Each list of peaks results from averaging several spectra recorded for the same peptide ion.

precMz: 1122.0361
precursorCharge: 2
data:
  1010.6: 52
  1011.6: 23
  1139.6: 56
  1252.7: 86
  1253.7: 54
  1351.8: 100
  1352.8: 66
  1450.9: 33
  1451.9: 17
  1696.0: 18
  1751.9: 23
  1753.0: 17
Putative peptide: ASM(+15.99)ADGPFVVLETASAYTSPGR
Match probability: 90%
Mods: oxidation on M3
Elemental formula: C97H151N25O34S
Matched intensity: 97%
Residues whose order the peaks leave open: A1-D5, G6-F8, T13-R22
Fragment assignments:
y10 1010.6
y11 1139.6
y12 1252.7
y13 1351.8
y14 1450.9
y17 1751.9
y10+i 1011.6
y12+i 1253.7
y13+i 1352.8
y14+i 1451.9
y17+i 1753.0

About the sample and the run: The sample was prepared from Zea mays. Fragmentation was carried out by HCD. Fragment m/z values are accurate only to about 0.5.